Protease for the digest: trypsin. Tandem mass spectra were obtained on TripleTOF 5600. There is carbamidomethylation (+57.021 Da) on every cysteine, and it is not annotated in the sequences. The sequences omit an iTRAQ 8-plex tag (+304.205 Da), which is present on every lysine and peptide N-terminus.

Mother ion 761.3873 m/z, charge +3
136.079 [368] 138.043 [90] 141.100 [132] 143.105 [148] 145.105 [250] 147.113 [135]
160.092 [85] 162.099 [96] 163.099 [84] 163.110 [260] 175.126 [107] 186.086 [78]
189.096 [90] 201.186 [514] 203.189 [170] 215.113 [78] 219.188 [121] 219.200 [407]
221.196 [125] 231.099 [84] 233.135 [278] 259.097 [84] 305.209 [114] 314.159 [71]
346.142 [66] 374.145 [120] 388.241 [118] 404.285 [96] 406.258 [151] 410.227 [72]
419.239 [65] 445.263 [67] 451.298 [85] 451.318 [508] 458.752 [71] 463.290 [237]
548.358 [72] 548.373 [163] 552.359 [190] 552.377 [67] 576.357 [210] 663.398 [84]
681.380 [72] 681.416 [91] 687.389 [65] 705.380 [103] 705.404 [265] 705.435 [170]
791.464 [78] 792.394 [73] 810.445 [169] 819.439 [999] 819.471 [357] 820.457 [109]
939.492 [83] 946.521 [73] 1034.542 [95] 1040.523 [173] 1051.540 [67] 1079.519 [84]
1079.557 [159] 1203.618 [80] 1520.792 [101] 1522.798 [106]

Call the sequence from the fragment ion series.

Precursor record: m/z 761.3873 | charge 3+ | neutral mass 2281.140 Da.

y ions read from the C-terminal end; the starting point is water plus a proton (19.018):
y1 451.318: +432.300 = K(+304.21)
y2 552.359: +101.041 = T
y3 681.416: +129.057 = E
y4 810.445: +129.029 = E
y5 939.492: +129.047 = E
y6 1040.523: +101.031 = T
Between the last y ion and the whole peptide (MH+): 1241.62 = a gap, left open

b ladder as read from the N-terminus, with a proton (1.007) as the base:
b1 406.258: +405.251 = T with the terminal +304.21
b2 463.290: +57.032 = G
b3 576.357: +113.067 = L/I
b4 705.404: +129.047 = E
b5 819.439: +114.035 = N
b7 1079.557: +260.118 = a gap, perhaps L/I + M(+15.99), or P + Y

From b 1079.557, y 1040.523 and the neutral mass: 163.07 = Y

Result: TGLEN{260.118}YTEEETK, incomplete where a mass is shown. Each L may be isoleucine.

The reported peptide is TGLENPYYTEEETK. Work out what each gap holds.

PY weighs 260.116, for the gap of 260.118.
Peptide mass: 2281.158 Da (calculated).

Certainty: 99%
Interpreted peaks:
305.209 tag ion
406.258 b1
445.263 b2-18
451.318 y1
463.290 b2
548.373 a3
552.359 y2
576.357 b3
663.398 y3-18
681.416 y3
687.389 b4-18
705.404 b4
810.445 y4
819.439 b5
939.492 y5
1040.523 y6
1079.557 b7
1203.618 y7